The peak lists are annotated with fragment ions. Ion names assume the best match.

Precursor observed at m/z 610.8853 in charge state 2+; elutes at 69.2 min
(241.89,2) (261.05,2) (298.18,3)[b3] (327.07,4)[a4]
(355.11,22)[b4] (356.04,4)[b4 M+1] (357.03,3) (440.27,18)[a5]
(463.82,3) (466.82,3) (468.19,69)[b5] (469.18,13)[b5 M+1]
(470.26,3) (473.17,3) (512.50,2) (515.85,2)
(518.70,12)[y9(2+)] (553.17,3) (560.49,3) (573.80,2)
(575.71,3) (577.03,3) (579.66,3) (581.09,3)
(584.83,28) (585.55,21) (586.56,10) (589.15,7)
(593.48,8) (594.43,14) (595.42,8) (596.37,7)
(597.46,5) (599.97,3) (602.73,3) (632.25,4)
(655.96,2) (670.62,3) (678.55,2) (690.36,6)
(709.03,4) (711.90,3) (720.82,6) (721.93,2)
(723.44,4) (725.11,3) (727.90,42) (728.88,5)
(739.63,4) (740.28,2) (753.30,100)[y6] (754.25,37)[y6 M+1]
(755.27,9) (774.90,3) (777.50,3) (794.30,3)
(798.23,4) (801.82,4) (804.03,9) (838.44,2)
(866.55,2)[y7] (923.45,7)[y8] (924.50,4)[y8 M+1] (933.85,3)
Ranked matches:
1. IALGIPLPE[Carbamidomethyl]IK (confidence 0.30)
Precursor neutral mass: 1219.756 Da

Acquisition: Sample conditions: material: liver. The peptides come from proteins digested with trypsin. Precursor fragmentation: CID. Fragment masses are of low resolution, good to about 0.5 m/z.